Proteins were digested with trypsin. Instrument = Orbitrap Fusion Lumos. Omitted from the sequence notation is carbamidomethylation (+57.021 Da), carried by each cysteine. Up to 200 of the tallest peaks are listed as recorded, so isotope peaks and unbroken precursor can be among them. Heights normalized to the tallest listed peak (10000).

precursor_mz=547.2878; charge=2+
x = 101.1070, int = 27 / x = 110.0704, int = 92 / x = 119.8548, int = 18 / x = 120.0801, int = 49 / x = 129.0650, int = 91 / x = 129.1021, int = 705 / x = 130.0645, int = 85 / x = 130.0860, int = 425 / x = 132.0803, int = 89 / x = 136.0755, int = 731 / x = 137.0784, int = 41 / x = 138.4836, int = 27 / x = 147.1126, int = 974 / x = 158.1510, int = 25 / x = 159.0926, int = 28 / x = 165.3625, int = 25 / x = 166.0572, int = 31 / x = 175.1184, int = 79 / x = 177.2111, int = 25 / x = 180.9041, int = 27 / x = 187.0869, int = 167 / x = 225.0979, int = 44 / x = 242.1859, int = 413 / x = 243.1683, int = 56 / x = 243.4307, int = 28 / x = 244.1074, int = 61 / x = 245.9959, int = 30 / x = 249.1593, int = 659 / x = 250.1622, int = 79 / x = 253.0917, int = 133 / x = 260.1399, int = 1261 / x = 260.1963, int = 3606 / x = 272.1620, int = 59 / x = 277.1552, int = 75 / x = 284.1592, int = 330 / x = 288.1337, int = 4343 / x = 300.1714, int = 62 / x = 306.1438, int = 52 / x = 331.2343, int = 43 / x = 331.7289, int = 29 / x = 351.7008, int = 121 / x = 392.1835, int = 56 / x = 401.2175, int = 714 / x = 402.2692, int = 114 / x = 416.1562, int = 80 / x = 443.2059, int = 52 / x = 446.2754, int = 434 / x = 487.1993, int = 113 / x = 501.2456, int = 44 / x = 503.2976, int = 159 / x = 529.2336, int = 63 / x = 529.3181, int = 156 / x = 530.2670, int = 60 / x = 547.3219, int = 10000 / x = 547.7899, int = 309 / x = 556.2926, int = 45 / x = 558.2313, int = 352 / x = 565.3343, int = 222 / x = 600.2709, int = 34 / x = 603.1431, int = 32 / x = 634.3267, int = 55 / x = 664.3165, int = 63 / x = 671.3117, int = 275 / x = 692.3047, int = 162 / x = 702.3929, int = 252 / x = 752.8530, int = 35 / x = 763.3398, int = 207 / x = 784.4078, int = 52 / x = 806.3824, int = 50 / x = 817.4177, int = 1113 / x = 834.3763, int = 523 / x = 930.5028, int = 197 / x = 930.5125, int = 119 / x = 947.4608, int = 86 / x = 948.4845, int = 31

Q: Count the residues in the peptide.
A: Number of residues: 9.

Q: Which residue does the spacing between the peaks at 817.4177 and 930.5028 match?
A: Peak-to-peak difference 113.0851; matches leucine or isoleucine (L/I), residue mass 113.0841.

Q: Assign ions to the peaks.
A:
147.1126 → y1
260.1963 → y2
331.2343 → y3
402.2692 → y4
565.3343 → y5
702.3929 → y6
351.7008 → y6^2+
817.4177 → y7
930.5028 → y8
277.1552 → b2
392.1835 → b3
692.3047 → b5
763.3398 → b6
834.3763 → b7
947.4608 → b8
129.1021 → y1-18
130.0860 → y1-17
242.1859 → y2-18
243.1683 → y2-17
249.1593 → a2
806.3824 → a7
225.0979 → DH-28 internal
253.0917 → DH internal
306.1438 → YAA internal
416.1562 → DHY internal
443.2059 → HYAA internal
101.1070 → Imm-K
110.0704 → Imm-H
136.0755 → Imm-Y
137.0784 → Imm-Y M+1
250.1622 → a2 M+1

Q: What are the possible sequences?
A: YIDHYAAIK (0.99)